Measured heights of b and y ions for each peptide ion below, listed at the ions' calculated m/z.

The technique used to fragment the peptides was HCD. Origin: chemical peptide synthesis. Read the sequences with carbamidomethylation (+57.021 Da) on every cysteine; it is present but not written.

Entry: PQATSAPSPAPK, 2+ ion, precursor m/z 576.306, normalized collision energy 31
147.113 16 y1
226.119 100 b2
244.166 57 y2
297.156 39 b3
398.203 10 b4
412.255 20 y4
485.235 3 b5
556.273 8 b6
596.340 47 y6
667.377 12 y7
740.357 5 b8
754.409 25 y8
855.457 45 y9
908.447 13 b10
926.494 95 y10
1054.553 12 y11

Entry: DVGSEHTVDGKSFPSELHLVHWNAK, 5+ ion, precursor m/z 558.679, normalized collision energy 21
147.113 2 y1
215.103 100 b2
272.124 4 b3
373.214 3 y9+++
434.245 2 y7++
477.589 8 y12+++
502.775 4 y8++
518.272 6 y4
526.612 4 y13+++
617.328 56 y16+++
623.838 4 y10++
655.331 9 y5
655.671 6 y17+++
667.354 5 y11++
679.329 8 b19+++
688.694 4 y18+++
715.881 25 y12++
722.376 3 y19+++
726.305 20 b7
754.399 7 y6
789.415 6 y13++
832.931 10 y14++

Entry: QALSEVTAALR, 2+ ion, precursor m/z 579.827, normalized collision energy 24
175.119 11 y1
200.103 45 b2
288.203 10 y2
313.187 42 b3
315.700 1 y6++
359.240 19 y3
380.222 2 y7++
400.219 7 b4
423.738 11 y8++
430.277 29 y4
480.280 12 y9++
529.262 6 b5
531.325 100 y5
628.330 6 b6
630.393 86 y6
729.378 1 b7
759.436 45 y7
846.468 96 y8
959.552 59 y9
1030.589 7 y10

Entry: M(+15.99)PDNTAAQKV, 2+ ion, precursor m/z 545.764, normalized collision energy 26
118.086 8 y1
245.095 35 b2
246.181 100 y2
360.122 10 b3
374.240 21 y3
445.277 40 y4
472.246 32 y9++
474.165 7 b4
487.224 20 b9++
516.314 35 y5
575.213 14 b5
617.362 16 y6
646.250 26 b6
717.287 41 b7
731.405 32 y7
845.346 70 b8
943.484 57 y9

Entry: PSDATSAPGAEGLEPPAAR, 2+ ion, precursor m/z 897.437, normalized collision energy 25
175.119 2 y1
185.092 2 b2
246.156 2 y2
300.119 11 b3
317.193 1 y3
371.156 14 b4
414.246 2 y4
472.204 11 b5
511.299 45 y5
559.236 7 b6
582.804 5 y12++
618.323 2 y13++
630.273 27 b7
640.341 6 y6
661.839 1 y14++
727.326 2 b8
753.425 1 y7
784.347 1 b9
810.447 10 y8
855.384 3 b10
939.489 7 y9
984.427 3 b11
1010.527 3 y10
1041.448 1 b12
1067.548 5 y11
1154.532 3 b13
1164.601 100 y12
1235.638 13 y13
1283.575 13 b14
1322.670 13 y14
1380.628 1 b15
1423.718 7 y15
1494.755 2 y16
1609.782 1 y17

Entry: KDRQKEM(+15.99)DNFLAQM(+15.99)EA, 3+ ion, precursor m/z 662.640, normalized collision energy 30
219.098 12 y2
244.129 5 b2
366.133 38 y3
393.217 2 b6++
400.230 3 b3
466.735 2 b7++
494.192 4 y4
524.248 8 b8++
528.289 3 b4
565.229 3 y5
581.269 9 b9++
654.804 49 b10++
711.346 79 b11++
746.864 100 b12++
785.426 3 b6
810.894 99 b13++
884.411 21 b14++
948.933 2 b15++
1047.489 5 b8

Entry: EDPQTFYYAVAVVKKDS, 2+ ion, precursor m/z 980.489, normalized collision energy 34
245.077 17 b2
342.130 7 b3
349.172 69 y3
470.188 9 b4
477.267 100 y4
571.236 16 b5
576.335 60 y5
675.404 30 y6
718.304 9 b6
746.441 44 y7
845.509 18 y8
858.454 32 y15++
881.368 9 b7
916.546 31 y9
1044.431 6 b8
1079.609 35 y10
1242.673 44 y11
1389.741 24 y12
1490.789 30 y13

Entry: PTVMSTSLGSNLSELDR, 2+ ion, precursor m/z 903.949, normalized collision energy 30
175.119 26 y1
199.108 38 b2
290.146 6 y2
298.176 63 b3
403.230 10 y3
429.217 22 b4
516.249 9 b5
532.273 4 y4
619.305 16 y5
704.328 6 b7
732.389 9 y6
817.412 5 b8
846.432 11 y7
933.464 22 y8
990.485 100 y9
1103.569 34 y10
1190.601 52 y11
1291.649 50 y12
1378.681 74 y13
1509.721 52 y14
1608.790 14 y15
1709.837 4 y16

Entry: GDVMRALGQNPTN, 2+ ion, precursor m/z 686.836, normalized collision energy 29
133.061 10 y1
234.108 9 y2
331.161 78 y3
445.204 14 y4
521.759 7 b10++
559.266 7 b5
620.809 10 b12++
630.284 12 y6
630.303 12 b6
743.387 37 b7
800.408 9 b8
928.467 38 b9
1042.510 100 b10

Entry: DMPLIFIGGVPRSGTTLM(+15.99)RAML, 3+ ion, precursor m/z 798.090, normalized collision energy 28
132.102 5 y1
247.075 9 b2
344.127 14 b3
457.212 19 b4
570.296 13 b5
675.355 16 y12++
717.364 8 b6
724.889 4 y13++
750.400 7 y6
753.400 22 y14++
781.911 90 y15++
830.448 3 b7
838.453 46 y16++
911.987 100 y17++
968.529 45 y18++
1025.071 13 y19++
1073.597 28 y20++

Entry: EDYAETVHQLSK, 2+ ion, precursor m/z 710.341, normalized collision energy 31
147.113 62 y1
234.145 81 y2
245.077 100 b2
347.229 25 y3
408.140 46 b3
475.287 56 y4
506.775 31 y9++
588.306 80 y10++
612.346 98 y5
645.820 26 y11++
711.415 28 y6
812.462 85 y7
941.505 71 y8
1012.542 76 y9
1175.605 26 y10

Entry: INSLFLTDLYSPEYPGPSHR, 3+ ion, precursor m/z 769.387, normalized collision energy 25
175.119 12 y1
228.134 72 b2
315.166 40 b3
325.672 37 y6++
407.204 12 y7++
428.250 7 b4
496.263 5 y4
520.251 47 y9++
553.284 9 y5
563.767 28 y10++
575.319 14 b5
645.299 13 y11++
650.337 100 y6
701.841 9 y12++
759.355 19 y13++
809.878 49 y14++
813.400 19 y7
866.420 70 y15++
904.477 8 b8
939.955 92 y16++
942.443 11 y8
996.497 19 y17++
1039.496 48 y9
1040.013 60 y18++
1097.034 22 y19++
1126.528 25 y10
1289.591 11 y11

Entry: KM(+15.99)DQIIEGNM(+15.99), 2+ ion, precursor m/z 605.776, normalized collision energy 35
166.053 100 y1
276.138 7 b2
280.096 28 y2
316.657 2 b5++
337.118 19 y3
373.199 2 b6++
437.721 1 b7++
466.160 9 y4
466.231 1 b8++
519.223 11 b4
579.244 6 y5
632.307 46 b5
745.391 27 b6
874.434 8 b7
931.455 3 b8
1045.498 5 b9